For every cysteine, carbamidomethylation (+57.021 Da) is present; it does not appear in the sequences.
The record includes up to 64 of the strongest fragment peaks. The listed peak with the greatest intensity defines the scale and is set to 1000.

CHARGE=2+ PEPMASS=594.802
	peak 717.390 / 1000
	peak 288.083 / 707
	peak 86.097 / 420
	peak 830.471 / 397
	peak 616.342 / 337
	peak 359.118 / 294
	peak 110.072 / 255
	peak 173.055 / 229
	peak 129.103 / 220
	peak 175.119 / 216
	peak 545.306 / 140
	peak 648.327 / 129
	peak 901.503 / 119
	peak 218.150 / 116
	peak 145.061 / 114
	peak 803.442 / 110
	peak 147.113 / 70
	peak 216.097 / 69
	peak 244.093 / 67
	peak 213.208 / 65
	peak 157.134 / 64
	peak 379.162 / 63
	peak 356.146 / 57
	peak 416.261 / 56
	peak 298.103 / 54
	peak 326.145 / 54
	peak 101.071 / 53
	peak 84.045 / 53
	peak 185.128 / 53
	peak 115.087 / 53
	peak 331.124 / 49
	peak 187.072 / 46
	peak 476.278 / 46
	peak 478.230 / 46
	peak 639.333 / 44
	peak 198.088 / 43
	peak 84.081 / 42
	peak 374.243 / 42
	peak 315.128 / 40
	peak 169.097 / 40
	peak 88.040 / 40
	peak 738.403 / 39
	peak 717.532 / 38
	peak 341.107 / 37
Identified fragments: 717.390 -> y6 | 288.083 -> b3 | 86.097 -> L/I immonium | 830.471 -> y7 | 616.342 -> y5 | 359.118 -> b4 | 173.055 -> b2 | 175.119 -> y1 | 545.306 -> y4 | 901.503 -> y8 | 145.061 -> a2 | 244.093 -> internal GDA | 157.134 -> internal AL-CO | 416.261 -> y3 | 101.071 -> Q immonium | 84.045 -> E-H2O immonium | 185.128 -> internal AL | 331.124 -> a4 | 187.072 -> internal DA | 88.040 -> a1 | 341.107 -> b4-H2O
Best hit: DGDALTAEQLR, probability 0.90
Modified residues: none | Chemical formula: C48H81N15O20 | Monoisotopic mass: 1187.5782 Da | Intensity explained: 72% | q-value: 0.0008 | Precursor neutral mass: 1187.589 Da

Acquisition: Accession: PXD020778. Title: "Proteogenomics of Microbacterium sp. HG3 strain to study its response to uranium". The biological source of the sample is Microbacterium sp. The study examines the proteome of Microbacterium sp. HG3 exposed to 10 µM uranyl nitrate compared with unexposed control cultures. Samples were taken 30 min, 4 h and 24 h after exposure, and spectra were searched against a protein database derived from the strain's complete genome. Protein digestion was performed with trypsin. Source instrument: Q Exactive HF.